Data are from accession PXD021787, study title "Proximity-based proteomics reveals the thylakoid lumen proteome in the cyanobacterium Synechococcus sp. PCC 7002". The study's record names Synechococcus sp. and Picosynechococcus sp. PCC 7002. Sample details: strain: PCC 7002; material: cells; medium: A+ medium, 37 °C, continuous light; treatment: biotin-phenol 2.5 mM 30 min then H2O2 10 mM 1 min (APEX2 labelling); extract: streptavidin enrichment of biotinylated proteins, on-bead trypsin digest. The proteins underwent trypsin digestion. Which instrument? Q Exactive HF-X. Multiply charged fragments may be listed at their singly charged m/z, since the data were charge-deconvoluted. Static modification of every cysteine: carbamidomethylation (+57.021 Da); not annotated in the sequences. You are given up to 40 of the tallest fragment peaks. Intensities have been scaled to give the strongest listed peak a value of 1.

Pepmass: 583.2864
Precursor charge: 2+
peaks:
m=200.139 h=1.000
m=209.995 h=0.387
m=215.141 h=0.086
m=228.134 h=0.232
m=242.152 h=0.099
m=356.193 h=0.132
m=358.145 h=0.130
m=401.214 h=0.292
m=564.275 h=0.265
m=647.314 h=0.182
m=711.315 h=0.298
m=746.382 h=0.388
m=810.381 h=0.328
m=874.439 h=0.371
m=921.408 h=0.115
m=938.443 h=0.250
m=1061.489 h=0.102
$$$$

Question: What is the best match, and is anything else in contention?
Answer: NLQVM[+15.9949]YPER
Est. probability: 0.99

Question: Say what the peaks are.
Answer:
a2 200.139
b2 228.134
internal-LQ 242.152
b3 356.193
y3 401.214
y4 564.275
y5-CH4SO 647.314
y5 711.315
y6-CH4SO 746.382
y6 810.381
y7-CH4SO 874.439
y7-NH3 921.408
y7 938.443